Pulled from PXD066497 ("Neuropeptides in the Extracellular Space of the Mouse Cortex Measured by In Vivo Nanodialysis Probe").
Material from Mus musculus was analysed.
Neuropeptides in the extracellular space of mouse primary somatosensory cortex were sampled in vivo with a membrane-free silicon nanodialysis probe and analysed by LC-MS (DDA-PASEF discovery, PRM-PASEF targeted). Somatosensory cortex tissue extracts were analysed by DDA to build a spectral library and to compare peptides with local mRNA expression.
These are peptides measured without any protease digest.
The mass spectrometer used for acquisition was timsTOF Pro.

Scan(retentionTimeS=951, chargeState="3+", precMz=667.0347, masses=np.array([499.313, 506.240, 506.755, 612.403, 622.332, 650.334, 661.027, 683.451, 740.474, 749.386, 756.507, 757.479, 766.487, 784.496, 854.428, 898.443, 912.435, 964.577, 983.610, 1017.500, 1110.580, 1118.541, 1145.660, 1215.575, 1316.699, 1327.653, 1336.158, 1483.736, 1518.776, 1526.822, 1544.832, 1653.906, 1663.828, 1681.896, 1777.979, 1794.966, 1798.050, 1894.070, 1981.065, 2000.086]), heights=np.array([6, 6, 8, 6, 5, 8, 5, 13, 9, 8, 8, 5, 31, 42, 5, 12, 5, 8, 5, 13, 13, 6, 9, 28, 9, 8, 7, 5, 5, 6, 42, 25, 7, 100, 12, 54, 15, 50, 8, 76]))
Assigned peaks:
854.428 y8
1017.500 y9
1118.541 y10
1215.575 y11
612.403 b5
683.451 b6
784.496 b7
1145.660 b10
1544.832 b14
1681.896 b15
1794.966 b16
1894.070 b17
1483.736 y14-NH3
766.487 b7-H2O
964.577 b9-H2O
1526.822 b14-H2O
1777.979 b16-NH3
756.507 a7
1653.906 a15
661.027 parent-H2O^3+
Leading candidate: RTLKLATPTYGDLNHLVS (0.99)
PTMs: none | Precursor mass error: -3.8 ppm | Bond coverage: 10 of 17 | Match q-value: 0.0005 | Organism: Mus musculus | Neutral mass: 1998.082 Da